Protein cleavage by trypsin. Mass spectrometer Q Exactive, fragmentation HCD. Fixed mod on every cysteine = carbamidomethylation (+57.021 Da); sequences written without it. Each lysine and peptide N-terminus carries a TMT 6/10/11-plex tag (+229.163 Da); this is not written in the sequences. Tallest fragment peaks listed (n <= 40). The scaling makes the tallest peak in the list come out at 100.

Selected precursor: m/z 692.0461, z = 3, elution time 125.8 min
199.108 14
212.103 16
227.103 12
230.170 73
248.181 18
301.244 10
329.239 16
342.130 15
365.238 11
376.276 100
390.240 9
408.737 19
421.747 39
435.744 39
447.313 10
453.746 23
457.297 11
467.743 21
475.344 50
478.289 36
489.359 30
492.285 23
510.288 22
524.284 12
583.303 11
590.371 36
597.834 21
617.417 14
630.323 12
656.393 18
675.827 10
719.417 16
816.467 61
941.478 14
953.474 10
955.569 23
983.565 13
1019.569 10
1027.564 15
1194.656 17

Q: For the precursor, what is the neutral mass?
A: 2073.116 Da. Working: subtract the proton mass 1.00728 from the m/z, then multiply by 3.

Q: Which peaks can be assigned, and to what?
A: y1+ +K at 376.276, y2+ +V at 475.344, y3+ +D at 590.371, y4+ +E at 719.417, y5+ +P at 816.467, y5++ at 408.737, y7+ +PN at 1027.564, b5++ at 467.743, b6++ +L at 524.284, b6-CH4SO+ at 983.565, b8-CH4SO+ at 1194.656, PED internal at 342.130, tag ion at 230.170

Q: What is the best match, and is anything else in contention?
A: RLM(ox)QCLPNPEDVK
Probability correct: 0.99
Other contenders: n/a

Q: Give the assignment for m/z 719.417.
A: Ion: y4+. m/z: 719.417. Corresponds to the last 4 residues (EDVK), charge 1+.

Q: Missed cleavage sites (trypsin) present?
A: 1, namely after R1.